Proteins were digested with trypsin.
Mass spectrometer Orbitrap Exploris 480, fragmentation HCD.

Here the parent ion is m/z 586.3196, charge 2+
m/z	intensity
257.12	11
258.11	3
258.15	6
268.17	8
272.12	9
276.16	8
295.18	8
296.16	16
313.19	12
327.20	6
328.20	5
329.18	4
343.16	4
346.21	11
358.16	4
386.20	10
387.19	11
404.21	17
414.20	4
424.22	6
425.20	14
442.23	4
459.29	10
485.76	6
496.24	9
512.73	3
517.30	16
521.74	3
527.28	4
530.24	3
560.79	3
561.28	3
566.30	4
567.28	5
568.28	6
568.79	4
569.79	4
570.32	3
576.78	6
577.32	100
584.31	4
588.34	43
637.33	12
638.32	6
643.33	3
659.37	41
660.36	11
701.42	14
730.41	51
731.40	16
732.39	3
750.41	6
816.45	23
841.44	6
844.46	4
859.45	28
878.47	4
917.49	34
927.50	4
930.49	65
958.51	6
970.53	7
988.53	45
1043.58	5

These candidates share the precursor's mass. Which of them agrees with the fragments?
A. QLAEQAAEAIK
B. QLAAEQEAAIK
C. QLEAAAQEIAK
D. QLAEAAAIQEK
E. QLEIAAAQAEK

D, which is QLAEAAAIQEK.

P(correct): 99%
Matched peaks:
y2 276.16
y3 404.21
y4 517.30
y5 588.34
y6 659.37
y7 730.41
y8 859.45
y9 930.49
y10 1043.58
b3 313.19
b4 442.23
b6 584.31
y2-H2O 258.15
y3-H2O 386.20
y3-NH3 387.19
y8-H2O 841.44
b3-H2O 295.18
b3-NH3 296.16
b4-H2O 424.22
b4-NH3 425.20
b5-NH3 496.24
b6-H2O 566.30
b6-NH3 567.28
b7-H2O 637.33
b7-NH3 638.32
b8-H2O 750.41
b9-H2O 878.47
parent-H2O^2 577.32
int(QE) 258.11
int(AEA) 272.12
int(AAAI) 327.20
int(AEAA) 343.16
Probably mixed in: GQATDIEIQAK [z=2] - b3 257.12, y3 346.21, y4 459.29, y6 701.42, y7 816.45, y8 917.49, y9 988.53